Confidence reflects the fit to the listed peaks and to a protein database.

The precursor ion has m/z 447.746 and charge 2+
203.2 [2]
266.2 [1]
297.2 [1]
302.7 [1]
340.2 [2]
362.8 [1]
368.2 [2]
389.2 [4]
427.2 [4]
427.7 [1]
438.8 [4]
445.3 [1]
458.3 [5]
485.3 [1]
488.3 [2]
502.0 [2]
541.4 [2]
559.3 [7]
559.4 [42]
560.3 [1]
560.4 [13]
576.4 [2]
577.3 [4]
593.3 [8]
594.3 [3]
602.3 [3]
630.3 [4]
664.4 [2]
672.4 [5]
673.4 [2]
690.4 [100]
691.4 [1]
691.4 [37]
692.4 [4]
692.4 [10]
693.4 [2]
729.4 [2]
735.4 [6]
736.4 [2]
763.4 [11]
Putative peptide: GFMTRVAL - 0.99
PTMs: none | Chemical formula: C40H67N11O10S | Calculated monoisotopic mass: 893.4793 Da | Backbone bonds with an ion: 6 of 7 | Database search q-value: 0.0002 | Protein match: Pterin-4-alpha-carbinolamine dehydratase (PCBD1, P61457) | Residues: 48-55 | Organism: Homo sapiens | Measured neutral mass: 893.477 Da
Fragment annotation: y6 at 690.4, y5 at 559.4, b7 at 763.4, b6 at 692.4, b5 at 593.3, a7 at 735.4, y4 at 458.3, y6-H2O at 672.4, parent-H2O++ at 438.8, b5 iso1 at 594.3, a6 at 664.4, b6 iso1 at 693.4, y2 at 203.2, y5 iso1 at 560.3, y6 iso1 at 691.4

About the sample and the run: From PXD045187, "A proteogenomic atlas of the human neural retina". The sample originates from Homo sapiens. Digestion: chymotrypsin. Mass spectrometer used: timsTOF Pro 2. Expect fragment mass errors of up to 0.5 m/z.